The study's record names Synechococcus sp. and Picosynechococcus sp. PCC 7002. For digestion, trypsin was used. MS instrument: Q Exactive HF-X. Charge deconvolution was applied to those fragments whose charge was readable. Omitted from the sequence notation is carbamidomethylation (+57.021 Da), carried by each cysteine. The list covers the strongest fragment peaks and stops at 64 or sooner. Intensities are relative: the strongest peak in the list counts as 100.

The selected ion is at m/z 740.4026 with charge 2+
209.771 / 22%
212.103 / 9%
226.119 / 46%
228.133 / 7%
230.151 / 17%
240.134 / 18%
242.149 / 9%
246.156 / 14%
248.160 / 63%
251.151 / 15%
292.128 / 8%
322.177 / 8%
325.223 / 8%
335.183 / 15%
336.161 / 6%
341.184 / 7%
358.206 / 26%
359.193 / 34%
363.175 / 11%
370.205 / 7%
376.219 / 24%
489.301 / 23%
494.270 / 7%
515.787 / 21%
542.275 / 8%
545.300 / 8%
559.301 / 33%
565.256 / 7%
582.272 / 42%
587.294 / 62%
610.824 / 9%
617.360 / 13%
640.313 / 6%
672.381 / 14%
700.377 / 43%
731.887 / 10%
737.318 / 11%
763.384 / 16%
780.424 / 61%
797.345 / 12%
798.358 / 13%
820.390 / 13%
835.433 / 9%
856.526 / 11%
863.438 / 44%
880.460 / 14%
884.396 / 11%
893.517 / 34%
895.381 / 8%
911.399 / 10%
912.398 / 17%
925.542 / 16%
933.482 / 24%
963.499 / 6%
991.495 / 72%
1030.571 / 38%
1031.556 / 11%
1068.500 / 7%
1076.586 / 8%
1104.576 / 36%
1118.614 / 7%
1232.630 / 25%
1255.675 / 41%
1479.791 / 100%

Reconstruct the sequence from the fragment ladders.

The precursor at m/z 740.4026, charge 2+, has a neutral mass of 1478.791 Da.

The y-ion series, read from the C-terminus, with a start of 19.018 (water plus a proton):
y2 248.160: +229.142 = a gap that fits K + T (order open)
y3 376.219: +128.059 = Q
y4 489.301: +113.082 = L/I
y5 617.360: +128.059 = Q
y6 780.424: +163.064 = Y
y7 893.517: +113.093 = L/I
y8 1030.571: +137.054 = H
y10 1255.675: +225.104 = a gap that fits P + Q (order open)
Remaining mass between the last y ion and MH+: 224.12 = a gap that this step does not resolve

b series, reading in from the N-terminus, initial value a proton (1.007):
b? 322.177: +321.170 = a gap that this step does not resolve
b? 587.294: +265.117 = a gap that fits H + Q (order open)
b? 700.377: +113.083 = L/I
b? 863.438: +163.061 = Y
b? 991.495: +128.057 = Q
b? 1104.576: +113.081 = L/I
b? 1232.630: +128.054 = Q
From the last b ion up to MH+ less water: 229.16 = a gap that fits K + T (order open)

b 322.177 plus y 1255.675 differs from the neutral mass plus two protons by 97.05 = P
b 322.177 plus y 1030.571 differs from the neutral mass plus two protons by 128.06 = Q

Together the steps give (224.12 Da)PQHLYQLQ(229.142 Da), with each open stretch written as its mass. L is written for L/I.

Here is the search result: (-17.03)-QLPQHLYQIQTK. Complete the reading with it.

- (-17.03)-QL: calculated 224.116, observed 224.12
- TK: calculated 229.143, observed 229.142
The whole peptide comes to 1478.788 Da, against 1478.791 measured.

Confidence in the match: secure, 99%
Peak assignments:
PQ internal	226.119
y2-H2O	230.151
QI internal	242.149
y2	248.160
HL internal	251.151
YQ internal	292.128
b3	322.177
y3-H2O	358.206
y3-NH3	359.193
PQH internal	363.175
QIQ internal	370.205
y3	376.219
y4	489.301
y8++	515.787
QHLY internal	542.275
a5	559.301
b5	587.294
y5	617.360
a6	672.381
b6	700.377
p-NH3++	731.887
y6	780.424
b7	863.438
y7	893.517
a8	963.499
b8	991.495
y8	1030.571
a9	1076.586
b9	1104.576
b10	1232.630
y10	1255.675
p	1479.791